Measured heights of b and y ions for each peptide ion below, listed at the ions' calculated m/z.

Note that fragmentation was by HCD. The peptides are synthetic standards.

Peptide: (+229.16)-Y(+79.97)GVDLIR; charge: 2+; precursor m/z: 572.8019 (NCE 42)
```text
175.12; 789 = y1
288.20; 110 = y2
401.29; 639 = y3
473.20; 70 = b1
516.31; 60 = y4
530.22; 100 = b2
615.38; 20 = y5
629.29; 140 = b3
672.40; 50 = y6
744.32; 999 = b4
857.40; 200 = b5
```

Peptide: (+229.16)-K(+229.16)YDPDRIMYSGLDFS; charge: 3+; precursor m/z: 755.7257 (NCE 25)
```text
253.12; 118 = y2
433.26; 999 = b3++
539.30; 88 = b5++
739.42; 29 = b8++
864.46; 29 = b10++
949.52; 118 = b12++
1007.03; 323 = b13++
1400.65; 118 = y12
```

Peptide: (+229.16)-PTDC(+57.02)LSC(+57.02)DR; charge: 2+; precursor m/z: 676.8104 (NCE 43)
```text
175.12; 999 = y1
290.15; 70 = y2
428.27; 70 = b2
450.18; 70 = y3
537.21; 60 = y4
543.30; 519 = b3
650.29; 50 = y5
703.33; 300 = b4
810.32; 420 = y6
816.41; 80 = b5
903.44; 60 = b6
925.35; 50 = y7
1026.40; 30 = y8
1178.50; 90 = b8
```

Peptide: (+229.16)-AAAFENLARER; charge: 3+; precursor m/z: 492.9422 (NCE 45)
```text
175.12; 999 = y1
266.15; 20 = y4++
301.21; 220 = b1
304.16; 250 = y2
322.70; 30 = y5++
372.24; 400 = b2
379.72; 80 = y6++
443.28; 729 = b3
531.30; 40 = y4
553.29; 40 = y9++
588.81; 50 = y10++
590.35; 320 = b4
644.38; 20 = y5
719.39; 150 = b5
758.43; 20 = y6
833.44; 100 = b6
887.47; 30 = y7
1034.54; 30 = y8
```

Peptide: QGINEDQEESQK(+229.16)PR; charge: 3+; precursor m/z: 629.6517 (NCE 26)
```text
175.12; 90 = y1
186.09; 130 = b2
272.17; 110 = y2
299.17; 170 = b3
315.22; 60 = y3++
422.76; 150 = y5++
487.29; 150 = y6++
551.81; 260 = y7++
615.84; 290 = y8++
673.35; 809 = y9++
737.87; 450 = y10++
794.89; 999 = y11++
851.43; 170 = y12++
856.92; 70 = b13++
879.94; 150 = y13++
```

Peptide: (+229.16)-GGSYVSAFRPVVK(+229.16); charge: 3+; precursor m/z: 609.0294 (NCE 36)
```text
287.19; 60 = b1
336.24; 140 = y4++
344.21; 30 = b2
376.28; 460 = y1
414.29; 30 = y5++
431.25; 80 = b3
475.34; 300 = y2
487.82; 20 = y6++
523.34; 40 = y7++
566.86; 70 = y8++
574.41; 90 = y3
577.81; 649 = b9++
594.31; 280 = b4
616.39; 50 = y9++
671.47; 999 = y4
675.87; 40 = b11++
693.38; 240 = b5
697.92; 50 = y10++
725.41; 90 = b12++
741.44; 30 = y11++
769.95; 80 = y12++
780.41; 220 = b6
851.45; 280 = b7
974.63; 30 = y6
998.51; 120 = b8
1045.67; 20 = y7
1132.70; 50 = y8
1231.77; 20 = y9
```